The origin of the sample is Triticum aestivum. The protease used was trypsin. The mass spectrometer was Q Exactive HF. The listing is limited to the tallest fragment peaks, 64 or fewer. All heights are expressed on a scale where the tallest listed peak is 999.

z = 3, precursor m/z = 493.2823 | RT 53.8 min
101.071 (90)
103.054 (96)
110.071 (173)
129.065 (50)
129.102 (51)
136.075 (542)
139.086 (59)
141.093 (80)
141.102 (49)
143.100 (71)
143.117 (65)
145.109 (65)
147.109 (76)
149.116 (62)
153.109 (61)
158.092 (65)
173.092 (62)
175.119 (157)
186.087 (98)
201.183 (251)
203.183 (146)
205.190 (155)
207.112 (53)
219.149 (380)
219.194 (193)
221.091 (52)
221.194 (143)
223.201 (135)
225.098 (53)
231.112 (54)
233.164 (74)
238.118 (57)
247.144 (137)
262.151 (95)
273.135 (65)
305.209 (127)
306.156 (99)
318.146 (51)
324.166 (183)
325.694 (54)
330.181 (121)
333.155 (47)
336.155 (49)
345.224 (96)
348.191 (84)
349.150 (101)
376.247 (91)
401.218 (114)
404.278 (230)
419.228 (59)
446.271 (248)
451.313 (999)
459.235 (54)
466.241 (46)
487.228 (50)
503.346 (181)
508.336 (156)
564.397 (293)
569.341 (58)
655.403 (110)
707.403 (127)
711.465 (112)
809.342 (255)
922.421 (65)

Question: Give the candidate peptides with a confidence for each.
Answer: FVTAYGQFLK(itraq8), confident, 99%

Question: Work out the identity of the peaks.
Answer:
y_1: 451.31
imm Y: 136.08
a_2: 219.15
y_2: 564.40
b_2: 247.14
whole tag: 305.21
b_3-H2O: 330.18
b_4-H2O: 401.22
y_3: 711.47
int. YGQ: 349.15
imm Q: 101.07
b_3: 348.19
b_4: 419.23
int. TAY-H2O: 318.15
int. TAY: 336.16
int. GQF: 333.16

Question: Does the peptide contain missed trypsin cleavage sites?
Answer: No.

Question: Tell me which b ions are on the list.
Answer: b2, b3 and b4.

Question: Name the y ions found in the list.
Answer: y1, y2 and y3.